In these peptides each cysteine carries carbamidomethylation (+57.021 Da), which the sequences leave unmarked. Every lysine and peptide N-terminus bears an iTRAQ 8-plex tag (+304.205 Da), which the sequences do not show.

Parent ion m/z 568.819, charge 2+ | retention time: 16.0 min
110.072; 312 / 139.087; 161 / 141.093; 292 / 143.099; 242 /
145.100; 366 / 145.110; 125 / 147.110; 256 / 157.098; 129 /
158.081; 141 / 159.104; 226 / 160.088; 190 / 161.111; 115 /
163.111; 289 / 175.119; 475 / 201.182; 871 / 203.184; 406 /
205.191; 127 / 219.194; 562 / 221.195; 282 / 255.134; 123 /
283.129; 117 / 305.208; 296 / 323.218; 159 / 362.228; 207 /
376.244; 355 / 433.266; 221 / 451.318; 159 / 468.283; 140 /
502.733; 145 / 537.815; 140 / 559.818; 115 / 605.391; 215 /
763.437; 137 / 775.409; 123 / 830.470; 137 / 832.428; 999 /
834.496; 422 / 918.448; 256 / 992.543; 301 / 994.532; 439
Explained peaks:
m/z 175.119: y1
m/z 775.409: y7
m/z 362.228: b1
m/z 763.437: b5
m/z 559.818: parent-H2O²⁺
Putative IDs:
* GSLSNAQR, probability 90%
Modified residues: only the fixed ones | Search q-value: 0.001 | Protein match: U2 snRNP-associated SURP motif-containing protein (C7M84_024717, A0A3R7PTF3) | Species: Penaeus vannamei | Measured neutral mass: 1135.623 Da

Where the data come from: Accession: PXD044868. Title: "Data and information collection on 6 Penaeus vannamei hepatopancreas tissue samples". The sample comes from Penaeus vannamei. Digestion enzyme: trypsin. Recorded on Q Exactive HF.